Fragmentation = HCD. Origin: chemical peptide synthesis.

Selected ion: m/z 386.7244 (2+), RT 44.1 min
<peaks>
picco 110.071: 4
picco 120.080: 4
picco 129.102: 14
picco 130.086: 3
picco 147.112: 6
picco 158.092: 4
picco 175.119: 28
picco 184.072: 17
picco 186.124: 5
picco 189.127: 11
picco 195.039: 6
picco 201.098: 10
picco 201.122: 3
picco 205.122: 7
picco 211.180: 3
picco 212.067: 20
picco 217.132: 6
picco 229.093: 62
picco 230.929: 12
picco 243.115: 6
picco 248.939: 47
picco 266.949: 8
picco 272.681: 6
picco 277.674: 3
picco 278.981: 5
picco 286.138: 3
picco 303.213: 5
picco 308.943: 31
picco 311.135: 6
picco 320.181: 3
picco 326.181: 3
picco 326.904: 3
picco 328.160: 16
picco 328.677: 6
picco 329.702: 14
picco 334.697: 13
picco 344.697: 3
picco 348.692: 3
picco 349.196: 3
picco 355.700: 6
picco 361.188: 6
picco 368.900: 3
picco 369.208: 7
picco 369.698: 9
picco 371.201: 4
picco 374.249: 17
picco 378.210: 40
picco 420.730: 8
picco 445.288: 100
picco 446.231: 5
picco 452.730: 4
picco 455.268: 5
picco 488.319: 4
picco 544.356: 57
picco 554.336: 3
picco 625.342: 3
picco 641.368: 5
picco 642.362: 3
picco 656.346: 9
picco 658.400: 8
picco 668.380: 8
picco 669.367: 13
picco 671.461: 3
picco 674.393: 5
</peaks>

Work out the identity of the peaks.
175.12 y1 +R, 303.21 y2 +K, 374.25 y3 +A, 445.29 y4 +A, 544.36 y5 +V, 272.68 y5 2+, 658.40 y6 +N, 329.70 y6 2+, 229.09 b2 +NN, 328.16 b3 +V, 158.09 y1-NH3, 641.37 y6-NH3, 212.07 b2-NH3, 311.14 b3-NH3, 201.10 a2, 378.21 precursor-NH3 2+

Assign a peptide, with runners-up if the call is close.
NNVAAKR
Confidence in the match: high

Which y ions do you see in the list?
y1, y2, y3, y4, y5 and y6.

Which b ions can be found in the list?
b2 and b3.